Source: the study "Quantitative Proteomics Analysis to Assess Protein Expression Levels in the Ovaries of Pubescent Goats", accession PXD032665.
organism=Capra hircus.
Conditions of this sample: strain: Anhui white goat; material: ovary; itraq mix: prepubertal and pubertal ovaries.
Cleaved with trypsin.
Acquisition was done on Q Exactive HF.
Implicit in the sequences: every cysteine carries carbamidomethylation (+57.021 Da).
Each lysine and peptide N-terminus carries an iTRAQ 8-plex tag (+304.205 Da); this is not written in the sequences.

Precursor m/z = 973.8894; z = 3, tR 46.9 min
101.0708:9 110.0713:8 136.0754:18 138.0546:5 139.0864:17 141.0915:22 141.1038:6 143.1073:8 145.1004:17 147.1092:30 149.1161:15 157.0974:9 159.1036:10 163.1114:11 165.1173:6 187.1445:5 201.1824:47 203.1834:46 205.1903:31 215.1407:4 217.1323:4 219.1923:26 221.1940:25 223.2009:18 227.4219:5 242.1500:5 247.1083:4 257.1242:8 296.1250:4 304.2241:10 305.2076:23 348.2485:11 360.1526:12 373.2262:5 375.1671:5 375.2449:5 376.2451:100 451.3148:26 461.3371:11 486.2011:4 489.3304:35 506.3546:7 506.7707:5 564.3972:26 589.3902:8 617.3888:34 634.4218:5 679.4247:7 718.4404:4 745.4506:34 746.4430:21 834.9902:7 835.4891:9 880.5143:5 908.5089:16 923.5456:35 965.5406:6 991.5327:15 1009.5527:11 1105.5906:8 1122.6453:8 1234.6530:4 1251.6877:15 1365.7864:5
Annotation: 451.3148: y1 +K | 564.3972: y2 +L | 679.4247: y3 +D | 923.5456: y5 +PF | 834.9902: y9²⁺ | 376.2451: b1 +A | 489.3304: b2 +L | 617.3888: b3 +Q | 745.4506: b4 +Q | 908.5089: b5 +Y | 1009.5527: b6 +T | 1122.6453: b7 +L | 1251.6877: b8 +E | 991.5327: b6-H2O | 1234.6530: b8-NH3 | 348.2485: a1 | 461.3371: a2 | 589.3902: a3 | 880.5143: a5 | 242.1500: int(LQ) | 257.1242: int(QQ) | 360.1526: int(PFD) | 101.0708: Q immonium | 136.0754: Y immonium | 835.4891: y9²⁺ M+1
Sequence: ALQQYTLEPSEKPFDLK [0.99]
Modified residues: only the fixed ones
Formula: C113[13C]21H215N30[15N]3O38
Calculated mass: 2918.6521 Da
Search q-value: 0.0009
Observed mass: 2918.646 Da
Order not shown by the fragments: P9-K12, P13-F14